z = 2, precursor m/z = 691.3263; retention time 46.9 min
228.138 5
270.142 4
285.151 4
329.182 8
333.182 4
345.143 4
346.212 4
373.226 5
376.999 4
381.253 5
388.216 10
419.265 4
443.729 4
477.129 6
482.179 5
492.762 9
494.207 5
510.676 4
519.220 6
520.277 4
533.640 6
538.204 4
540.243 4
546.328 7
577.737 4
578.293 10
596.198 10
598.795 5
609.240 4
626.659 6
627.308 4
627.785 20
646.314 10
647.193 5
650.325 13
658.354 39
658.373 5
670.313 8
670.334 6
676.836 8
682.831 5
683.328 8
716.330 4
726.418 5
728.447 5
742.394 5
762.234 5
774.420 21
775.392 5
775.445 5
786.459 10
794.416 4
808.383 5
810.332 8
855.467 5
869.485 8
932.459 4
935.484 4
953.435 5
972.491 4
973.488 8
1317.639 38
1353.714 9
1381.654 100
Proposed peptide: DAFDM[Oxidation]KPLDASR
Match confidence: 0.90
Could also be: none in contention
Modifications: oxidation on M5
Molecular formula: C58H92N16O21S
Explained intensity: 13%
Neutral mass: 1380.638 Da
Order not fixed by the main ion series: D1-M5, P7-D9, A10-R12
Ions assigned:
228.138 5 none
270.142 4 none
285.151 4 none
329.182 8 none
333.182 4 y3
345.143 4 none
346.212 4 none
373.226 5 none
376.999 4 none
381.253 5 none
388.216 10 none
419.265 4 none
443.729 4 none
477.129 6 none
482.179 5 none
492.762 9 none
494.207 5 none
510.676 4 none
519.220 6 none
520.277 4 none
533.640 6 none
538.204 4 none
540.243 4 none
546.328 7 none
577.737 4 none
578.293 10 none
596.198 10 b5
598.795 5 none
609.240 4 none
626.659 6 none
627.308 4 none
627.785 20 none
646.314 10 none
647.193 5 none
650.325 13 none
658.354 39 y6
658.373 5 none
670.313 8 none
670.334 6 none
676.836 8 none
682.831 5 none
683.328 8 none
716.330 4 none
726.418 5 none
728.447 5 none
742.394 5 none
762.234 5 none
774.420 21 none
775.392 5 none
775.445 5 none
786.459 10 y7
794.416 4 none
808.383 5 none
810.332 8 none
855.467 5 none
869.485 8 y8-CH4SO
932.459 4 none
935.484 4 none
953.435 5 none
972.491 4 none
973.488 8 none
1317.639 38 none
1353.714 9 none
1381.654 100 none

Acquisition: Organism: Schizosaccharomyces pombe 927. Experimental condition: material: mitochondria; extract: anti-cMyc immunoprecipitate. Digestion enzyme: trypsin. The instrument used was timsTOF Pro.